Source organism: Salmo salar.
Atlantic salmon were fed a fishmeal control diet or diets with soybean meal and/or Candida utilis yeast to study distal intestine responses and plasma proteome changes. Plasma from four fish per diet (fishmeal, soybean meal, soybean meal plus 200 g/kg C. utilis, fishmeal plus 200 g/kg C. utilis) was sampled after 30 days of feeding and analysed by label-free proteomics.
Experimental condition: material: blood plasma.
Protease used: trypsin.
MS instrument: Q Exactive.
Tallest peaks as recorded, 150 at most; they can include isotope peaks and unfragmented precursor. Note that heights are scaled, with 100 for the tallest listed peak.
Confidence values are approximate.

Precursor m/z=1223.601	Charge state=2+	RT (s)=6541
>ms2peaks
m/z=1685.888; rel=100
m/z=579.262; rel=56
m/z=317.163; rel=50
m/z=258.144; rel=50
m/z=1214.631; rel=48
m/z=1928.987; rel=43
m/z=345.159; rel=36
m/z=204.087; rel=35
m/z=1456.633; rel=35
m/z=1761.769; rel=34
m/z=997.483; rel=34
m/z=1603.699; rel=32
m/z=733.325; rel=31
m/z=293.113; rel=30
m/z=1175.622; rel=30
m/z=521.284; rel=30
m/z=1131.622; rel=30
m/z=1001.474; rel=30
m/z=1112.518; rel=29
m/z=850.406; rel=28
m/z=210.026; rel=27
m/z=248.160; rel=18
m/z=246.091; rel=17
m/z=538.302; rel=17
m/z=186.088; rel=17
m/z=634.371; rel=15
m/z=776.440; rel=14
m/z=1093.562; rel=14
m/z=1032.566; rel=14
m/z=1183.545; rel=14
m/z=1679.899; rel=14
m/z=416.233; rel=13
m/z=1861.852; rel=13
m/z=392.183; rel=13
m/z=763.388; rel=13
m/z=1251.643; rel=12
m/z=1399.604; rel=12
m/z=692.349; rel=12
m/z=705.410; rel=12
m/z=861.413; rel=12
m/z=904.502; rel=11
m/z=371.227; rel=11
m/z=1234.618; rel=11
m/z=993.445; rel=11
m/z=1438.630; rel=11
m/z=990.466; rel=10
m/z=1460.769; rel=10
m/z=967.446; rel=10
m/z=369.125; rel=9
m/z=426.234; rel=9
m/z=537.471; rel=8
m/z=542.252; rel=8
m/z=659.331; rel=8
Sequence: LKGMGVVSAFGDTADFSAISEDTK (confidence 0.99)
Explained intensity: 40%; Bond coverage: 12 of 23; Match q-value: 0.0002; Protein: Alpha-1-antitrypsin homolog (LOC106608112, A0A1S3SAE4)
Ion assignments: 248.160 = y2 | 579.262 = y5 | 692.349 = y6 | 763.388 = y7 | 850.406 = y8 | 997.483 = y9 | 1112.518 = y10 | 1183.545 = y11 | 1399.604 = y13 | 1456.633 = y14 | 1603.699 = y15 | 1761.769 = y17 | 1438.630 = y14-H2O | 659.331 = b14-NH3^2+ | 246.091 = GMG internal | 258.144 = VSA internal | 317.163 = KGM internal | 345.159 = GMGV internal